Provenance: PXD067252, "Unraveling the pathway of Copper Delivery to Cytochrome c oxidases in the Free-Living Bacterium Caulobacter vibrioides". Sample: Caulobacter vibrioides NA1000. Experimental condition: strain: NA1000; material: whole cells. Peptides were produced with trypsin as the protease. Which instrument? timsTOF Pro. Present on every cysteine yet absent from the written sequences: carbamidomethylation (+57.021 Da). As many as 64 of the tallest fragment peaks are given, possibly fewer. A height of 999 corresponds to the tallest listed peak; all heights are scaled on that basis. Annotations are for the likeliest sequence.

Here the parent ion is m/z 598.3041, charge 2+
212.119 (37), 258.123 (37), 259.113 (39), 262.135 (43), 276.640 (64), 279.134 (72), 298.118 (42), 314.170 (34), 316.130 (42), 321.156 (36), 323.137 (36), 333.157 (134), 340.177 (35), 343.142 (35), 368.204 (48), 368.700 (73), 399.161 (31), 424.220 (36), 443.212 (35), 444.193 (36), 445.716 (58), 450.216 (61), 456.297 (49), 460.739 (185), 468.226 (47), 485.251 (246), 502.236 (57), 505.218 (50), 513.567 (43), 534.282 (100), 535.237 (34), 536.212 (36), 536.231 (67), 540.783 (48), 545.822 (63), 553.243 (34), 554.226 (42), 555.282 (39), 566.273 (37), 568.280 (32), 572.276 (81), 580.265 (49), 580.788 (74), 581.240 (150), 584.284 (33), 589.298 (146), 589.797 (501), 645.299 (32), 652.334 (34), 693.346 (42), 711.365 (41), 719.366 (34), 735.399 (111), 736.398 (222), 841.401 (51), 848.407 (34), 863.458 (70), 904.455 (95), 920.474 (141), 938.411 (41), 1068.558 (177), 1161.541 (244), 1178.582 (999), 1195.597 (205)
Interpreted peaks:
y3 485.25
y5 735.40
y5++ 368.20
y6 863.46
y7 920.47
y7++ 460.74
y8++ 534.28
b3 333.16
b6 711.37
y2-NH3 321.16
y3-NH3 468.23
b2-H2O 258.12
b2-NH3 259.11
b3-NH3 316.13
b4-H2O 443.21
b4-NH3 444.19
b5-H2O 580.27
b5-NH3 581.24
b6-H2O 693.35
b7-NH3 841.40
b8-H2O++ 502.24
precursor-H2O++ 589.30
precursor-NH3++ 589.80
Peptide: QFGQHIFYR - very high
Chemical formula: C57H78N16O13; Precursor error: +0.2 ppm; Intensity explained: 40%; Source protein: Cell wall hydrolase family protein (CCNA_02965, A0A0H3CB37); Precursor neutral mass: 1194.594 Da; Residues the ladder does not order: H5-I6, F7-R9